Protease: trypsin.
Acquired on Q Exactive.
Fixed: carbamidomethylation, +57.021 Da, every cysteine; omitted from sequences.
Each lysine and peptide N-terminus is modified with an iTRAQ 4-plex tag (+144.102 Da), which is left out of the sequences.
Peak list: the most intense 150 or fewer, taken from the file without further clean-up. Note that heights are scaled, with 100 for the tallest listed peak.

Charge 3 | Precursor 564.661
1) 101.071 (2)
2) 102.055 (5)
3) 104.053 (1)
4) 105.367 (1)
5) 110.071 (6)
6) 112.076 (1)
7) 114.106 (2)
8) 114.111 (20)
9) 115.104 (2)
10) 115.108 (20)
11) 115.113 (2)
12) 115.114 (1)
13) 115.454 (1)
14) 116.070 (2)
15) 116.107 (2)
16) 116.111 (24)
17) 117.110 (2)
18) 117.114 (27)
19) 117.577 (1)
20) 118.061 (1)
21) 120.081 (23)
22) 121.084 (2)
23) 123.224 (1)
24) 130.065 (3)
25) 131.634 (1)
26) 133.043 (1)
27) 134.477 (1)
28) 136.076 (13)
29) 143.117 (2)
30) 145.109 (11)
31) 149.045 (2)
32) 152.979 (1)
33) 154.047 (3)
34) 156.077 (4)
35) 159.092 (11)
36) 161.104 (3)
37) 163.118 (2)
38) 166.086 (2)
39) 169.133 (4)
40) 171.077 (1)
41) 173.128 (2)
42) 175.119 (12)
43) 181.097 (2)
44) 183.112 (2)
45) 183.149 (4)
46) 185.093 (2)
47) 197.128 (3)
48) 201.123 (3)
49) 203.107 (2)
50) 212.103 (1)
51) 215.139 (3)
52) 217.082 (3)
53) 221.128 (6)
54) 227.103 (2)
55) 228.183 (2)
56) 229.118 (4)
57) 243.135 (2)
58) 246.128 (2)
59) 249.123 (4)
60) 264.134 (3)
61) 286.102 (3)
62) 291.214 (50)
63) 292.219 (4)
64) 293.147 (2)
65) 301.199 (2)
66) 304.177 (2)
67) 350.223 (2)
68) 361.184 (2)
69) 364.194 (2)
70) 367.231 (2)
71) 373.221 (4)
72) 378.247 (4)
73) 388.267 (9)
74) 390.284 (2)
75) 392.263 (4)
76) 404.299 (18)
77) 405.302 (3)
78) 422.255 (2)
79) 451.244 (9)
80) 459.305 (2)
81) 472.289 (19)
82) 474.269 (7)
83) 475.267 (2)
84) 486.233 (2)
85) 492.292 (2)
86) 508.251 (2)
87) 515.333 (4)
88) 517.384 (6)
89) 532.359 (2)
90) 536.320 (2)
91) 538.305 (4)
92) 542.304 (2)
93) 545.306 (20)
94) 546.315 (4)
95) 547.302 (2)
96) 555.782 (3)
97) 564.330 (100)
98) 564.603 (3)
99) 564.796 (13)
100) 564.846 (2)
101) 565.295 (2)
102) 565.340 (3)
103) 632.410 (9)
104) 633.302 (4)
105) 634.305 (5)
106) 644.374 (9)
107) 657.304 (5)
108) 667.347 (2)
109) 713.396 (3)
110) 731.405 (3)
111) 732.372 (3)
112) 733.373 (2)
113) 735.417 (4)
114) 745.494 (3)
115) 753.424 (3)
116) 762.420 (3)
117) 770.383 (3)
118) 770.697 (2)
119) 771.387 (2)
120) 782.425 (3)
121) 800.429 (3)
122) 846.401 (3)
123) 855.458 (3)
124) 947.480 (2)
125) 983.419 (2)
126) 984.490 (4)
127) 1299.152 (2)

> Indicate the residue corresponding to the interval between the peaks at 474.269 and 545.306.
The observed gap, 71.037, agrees with the residue mass of alanine (A), 71.037.

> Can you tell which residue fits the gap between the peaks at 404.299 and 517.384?
Gap of 113.085 observed, consistent with residue mass 113.084 for leucine or isoleucine (L/I).

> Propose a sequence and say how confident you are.
SELAVSSELDLLK (0.99)

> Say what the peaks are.
291.214 (y1); 117.114 (tag reporter); 116.111 (tag reporter); 114.111 (tag reporter); 115.108 (tag reporter); 545.306 (b4); 404.299 (y2); 145.109 (whole tag); 644.374 (b5); 632.410 (y4); 474.269 (b3); 517.384 (y3); 102.055 (imm E); 292.219 (y1 M+1); 800.429 (b7-H2O); 405.302 (y2 M+1); 731.405 (b6); 745.494 (y5); 713.396 (b6-H2O); 116.107 (tag reporter); 117.110 (tag reporter); 114.106 (tag reporter); 361.184 (b2); 115.113 (tag reporter); 947.480 (b8); 115.104 (tag reporter); 115.114 (tag reporter)

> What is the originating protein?
Galectin-3-binding protein (Lgals3bp, Q07797), residues 311 to 323.

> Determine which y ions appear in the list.
y1, y2, y3, y4 and y5.

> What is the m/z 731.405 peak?
m/z 731.405 represents b6, namely the first 6 residues (SELAVS), charge 1+.